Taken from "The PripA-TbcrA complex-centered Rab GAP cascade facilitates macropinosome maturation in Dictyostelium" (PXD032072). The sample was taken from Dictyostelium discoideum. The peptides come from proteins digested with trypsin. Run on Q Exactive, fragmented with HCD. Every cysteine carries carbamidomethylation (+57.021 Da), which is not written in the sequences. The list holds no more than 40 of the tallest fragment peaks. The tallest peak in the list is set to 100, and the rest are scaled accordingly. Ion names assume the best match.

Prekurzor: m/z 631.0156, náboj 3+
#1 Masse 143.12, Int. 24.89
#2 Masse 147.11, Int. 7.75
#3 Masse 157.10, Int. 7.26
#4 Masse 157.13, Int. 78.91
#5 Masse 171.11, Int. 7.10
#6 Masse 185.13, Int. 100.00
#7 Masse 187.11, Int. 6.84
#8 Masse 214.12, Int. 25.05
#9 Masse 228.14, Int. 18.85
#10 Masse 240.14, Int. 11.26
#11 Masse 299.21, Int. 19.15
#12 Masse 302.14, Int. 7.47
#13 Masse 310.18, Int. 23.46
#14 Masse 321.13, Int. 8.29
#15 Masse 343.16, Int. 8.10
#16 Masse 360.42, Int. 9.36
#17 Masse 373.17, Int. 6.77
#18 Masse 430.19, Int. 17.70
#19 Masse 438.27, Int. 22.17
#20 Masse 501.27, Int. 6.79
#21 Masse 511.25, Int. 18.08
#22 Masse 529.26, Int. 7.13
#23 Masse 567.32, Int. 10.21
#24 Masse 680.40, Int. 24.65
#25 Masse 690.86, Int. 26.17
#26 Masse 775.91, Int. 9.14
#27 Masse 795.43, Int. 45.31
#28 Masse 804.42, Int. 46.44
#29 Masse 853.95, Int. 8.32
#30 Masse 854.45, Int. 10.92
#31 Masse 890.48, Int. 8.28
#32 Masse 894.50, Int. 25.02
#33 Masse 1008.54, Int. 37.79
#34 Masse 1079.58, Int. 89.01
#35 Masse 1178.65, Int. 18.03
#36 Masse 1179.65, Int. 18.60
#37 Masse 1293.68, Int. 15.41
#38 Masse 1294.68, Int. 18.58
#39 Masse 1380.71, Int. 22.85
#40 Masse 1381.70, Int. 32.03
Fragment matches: 147.11 y1 +K | 310.18 y2 +Y | 438.27 y3 +K | 567.32 y4 +E | 680.40 y5 +L | 795.43 y6 +D | 894.50 y7 +V | 1008.54 y8 +N | 1079.58 y9 +A | 1178.65 y10 +V | 1293.68 y11 +D | 1380.71 y12 +S | 690.86 y12²⁺ | 775.91 y14²⁺ +GL | 804.42 y15²⁺ +G | 853.95 y16²⁺ +V | 185.13 b2 +LA | 157.13 a2 | 143.12 internal AV-CO | 157.10 internal VG | 171.11 internal AV | 214.12 internal NV | 228.14 internal AVG | 302.14 internal SDV | 373.17 internal GLSD | 854.45 y16²⁺ 13C | 1179.65 y10 13C | 1294.68 y11 13C | 1381.70 y12 13C
Suggested sequence: LAVGGLSDVANVDLEKYK - almost certain
Molecular formula: C84H139N21O28 | Calculated mass: 1890.0098 Da | Mass error: +8.0 ppm | Bonds covered: 15 of 17 | Protein match: Protein pkiA (pkiA, Q23921) | Protein positions: 56-73 | Precursor neutral mass: 1890.025 Da